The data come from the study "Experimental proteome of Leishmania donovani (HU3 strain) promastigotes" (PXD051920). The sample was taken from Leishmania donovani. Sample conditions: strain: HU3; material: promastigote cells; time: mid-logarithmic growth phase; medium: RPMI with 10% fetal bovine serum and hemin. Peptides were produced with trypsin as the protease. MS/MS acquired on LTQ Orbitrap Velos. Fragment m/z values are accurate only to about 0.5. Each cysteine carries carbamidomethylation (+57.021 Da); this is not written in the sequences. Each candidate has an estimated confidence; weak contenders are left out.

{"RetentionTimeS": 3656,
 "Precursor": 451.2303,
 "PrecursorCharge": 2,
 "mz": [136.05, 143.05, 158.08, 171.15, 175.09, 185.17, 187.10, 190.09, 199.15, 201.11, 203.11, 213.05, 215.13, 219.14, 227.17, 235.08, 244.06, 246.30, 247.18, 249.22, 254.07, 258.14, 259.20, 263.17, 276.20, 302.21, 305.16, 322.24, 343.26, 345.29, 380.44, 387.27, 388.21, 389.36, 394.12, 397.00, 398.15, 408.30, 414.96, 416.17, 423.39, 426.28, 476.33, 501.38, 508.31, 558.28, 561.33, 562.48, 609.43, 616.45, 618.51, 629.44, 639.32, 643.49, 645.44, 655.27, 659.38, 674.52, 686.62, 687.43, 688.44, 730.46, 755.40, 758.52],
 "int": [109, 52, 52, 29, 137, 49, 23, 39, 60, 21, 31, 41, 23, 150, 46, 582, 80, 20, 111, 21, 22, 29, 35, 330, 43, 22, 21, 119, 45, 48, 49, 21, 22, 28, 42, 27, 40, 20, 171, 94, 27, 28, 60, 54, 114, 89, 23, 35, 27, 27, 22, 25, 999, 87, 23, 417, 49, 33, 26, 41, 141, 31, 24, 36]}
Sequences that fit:
- YVYMPTK (confidence 90%)
Modified residues: none | Formula: C43H64N8O11S | Monoisotopic mass: 900.4415 Da | Share of listed intensity explained: 40% | Backbone bonds with an ion: 4 of 6 | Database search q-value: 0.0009 | Residues whose order the peaks leave open: Y1-V2, P5-T6
Peak identities: 345.29: y3, 476.33: y4, 639.32: y5, 263.17: b2, 426.28: b3, 755.40: b6, 408.30: b3-H2O, 235.08: a2, 398.15: a3